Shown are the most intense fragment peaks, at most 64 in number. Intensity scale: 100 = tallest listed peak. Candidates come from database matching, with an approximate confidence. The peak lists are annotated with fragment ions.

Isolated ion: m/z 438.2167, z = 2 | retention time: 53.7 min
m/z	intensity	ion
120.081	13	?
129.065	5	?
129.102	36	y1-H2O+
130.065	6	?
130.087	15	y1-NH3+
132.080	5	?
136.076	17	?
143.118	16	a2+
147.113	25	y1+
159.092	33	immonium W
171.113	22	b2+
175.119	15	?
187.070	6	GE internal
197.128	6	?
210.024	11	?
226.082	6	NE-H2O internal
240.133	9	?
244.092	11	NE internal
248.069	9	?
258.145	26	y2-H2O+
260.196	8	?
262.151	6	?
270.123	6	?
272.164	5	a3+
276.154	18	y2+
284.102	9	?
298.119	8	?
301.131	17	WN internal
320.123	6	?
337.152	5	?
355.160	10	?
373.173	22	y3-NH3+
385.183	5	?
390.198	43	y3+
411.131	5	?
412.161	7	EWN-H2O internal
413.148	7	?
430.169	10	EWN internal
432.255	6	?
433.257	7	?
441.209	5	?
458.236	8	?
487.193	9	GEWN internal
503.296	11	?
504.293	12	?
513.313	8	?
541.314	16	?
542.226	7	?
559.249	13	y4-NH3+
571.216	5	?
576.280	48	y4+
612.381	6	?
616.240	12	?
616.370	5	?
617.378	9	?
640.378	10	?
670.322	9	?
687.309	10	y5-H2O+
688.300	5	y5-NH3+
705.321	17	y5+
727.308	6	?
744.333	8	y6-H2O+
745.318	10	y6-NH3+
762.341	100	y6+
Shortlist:
1. LGEWNEK - 99%
Elemental formula: C39H58N10O13
Monoisotopic mass: 874.4185 Da
Error: +0.4 ppm
Matched intensity: 63%
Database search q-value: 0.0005
Protein match: Tumor protein D54 (TPD52L2, O43399)
Taxon: Homo sapiens
Observed mass: 874.419 Da

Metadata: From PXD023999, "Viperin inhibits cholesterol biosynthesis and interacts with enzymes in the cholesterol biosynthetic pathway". The analysed material came from Homo sapiens. Sample details: strain: HEK293T; material: cells; genotype: 3x-FLAG-viperin overexpression; treatment: anti-FLAG pull-down; extract: anti-FLAG immunoprecipitation. Enzyme used for proteolysis: trypsin. Instrument used: Orbitrap Fusion. Fragmentation used: HCD.